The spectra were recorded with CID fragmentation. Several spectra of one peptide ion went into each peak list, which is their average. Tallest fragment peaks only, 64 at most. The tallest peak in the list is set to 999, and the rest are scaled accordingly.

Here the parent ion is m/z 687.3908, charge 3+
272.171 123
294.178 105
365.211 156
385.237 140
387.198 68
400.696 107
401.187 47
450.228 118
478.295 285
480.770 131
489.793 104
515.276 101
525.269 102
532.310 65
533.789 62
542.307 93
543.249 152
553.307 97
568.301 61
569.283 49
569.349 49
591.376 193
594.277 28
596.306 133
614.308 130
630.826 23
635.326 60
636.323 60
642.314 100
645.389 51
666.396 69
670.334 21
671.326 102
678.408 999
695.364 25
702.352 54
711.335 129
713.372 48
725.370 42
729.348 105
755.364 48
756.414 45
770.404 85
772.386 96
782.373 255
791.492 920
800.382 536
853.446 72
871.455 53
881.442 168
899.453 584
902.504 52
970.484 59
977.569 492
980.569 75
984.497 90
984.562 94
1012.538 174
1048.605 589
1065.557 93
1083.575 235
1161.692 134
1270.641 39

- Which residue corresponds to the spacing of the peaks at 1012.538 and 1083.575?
  The gap amounts to 71.037; the matching residue is alanine (A) at residue mass 71.037.

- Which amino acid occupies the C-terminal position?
  Lysine (K)

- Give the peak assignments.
  294.178 is y2+, 365.211 is y3+, 478.295 is y4+, 591.376 is y5+, 678.408 is y6+, 791.492 is y7+, 977.569 is y8+, 1048.605 is y9+, 1161.692 is y10+, 666.396 is y12++, 729.348 is b6+, 800.382 is b7+, 400.696 is b7++, 899.453 is b8+, 450.228 is b8++, 1012.538 is b9+, 1083.575 is b10+, 635.326 is b11++, 480.770 is y8-NH3++, 525.269 is b5-H2O+, 711.335 is b6-H2O+, 782.373 is b7-H2O+, 881.442 is b8-H2O+, 1065.557 is b10-H2O+, 772.386 is a7+, 871.455 is a8+, 385.237 is internal-SIIA, 387.198 is internal-WLS

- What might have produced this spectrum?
  EKDGIWAVLAWLSIIAFK
P(correct): 99%

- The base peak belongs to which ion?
  m/z 678.408 represents y6+, namely the last 6 residues (SIIAFK), charge 1+.